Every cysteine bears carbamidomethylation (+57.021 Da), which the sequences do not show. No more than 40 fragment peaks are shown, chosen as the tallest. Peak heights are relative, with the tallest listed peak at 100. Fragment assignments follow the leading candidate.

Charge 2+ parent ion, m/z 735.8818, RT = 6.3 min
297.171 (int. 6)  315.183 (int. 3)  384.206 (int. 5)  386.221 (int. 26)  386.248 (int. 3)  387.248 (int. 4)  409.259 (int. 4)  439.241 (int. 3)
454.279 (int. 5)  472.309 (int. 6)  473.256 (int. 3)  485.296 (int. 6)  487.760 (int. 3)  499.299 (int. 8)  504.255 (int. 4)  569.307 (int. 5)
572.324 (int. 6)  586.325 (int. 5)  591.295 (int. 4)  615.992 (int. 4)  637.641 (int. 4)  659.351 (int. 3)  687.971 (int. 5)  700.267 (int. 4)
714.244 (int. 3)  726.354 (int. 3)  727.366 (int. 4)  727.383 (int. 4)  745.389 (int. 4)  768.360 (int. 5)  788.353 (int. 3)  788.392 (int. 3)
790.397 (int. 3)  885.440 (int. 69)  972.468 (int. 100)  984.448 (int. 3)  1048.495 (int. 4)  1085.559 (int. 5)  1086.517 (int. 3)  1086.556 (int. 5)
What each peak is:
572.324: y6
659.351: y7
788.392: y8
885.440: y9
972.468: y10
1085.559: y11
586.325: b6
727.366: prec-17(2+)
1086.556: y11 13C
Candidate: VTNAISPESSPGVGR (good)
PTMs: none
Elemental formula: C61H103N19O23
Share of listed intensity explained: 57%
Bonds covered: 6 of 14
Protein match: Pericentriolar material 1 protein (Pcm1, Q9R0L6)
Position in protein: 60-74
Order taken from the database: V1-A4, S10-R15

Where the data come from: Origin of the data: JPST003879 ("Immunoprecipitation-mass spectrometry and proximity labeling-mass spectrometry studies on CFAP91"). organism=Mus musculus. The enzyme used for digestion was trypsin.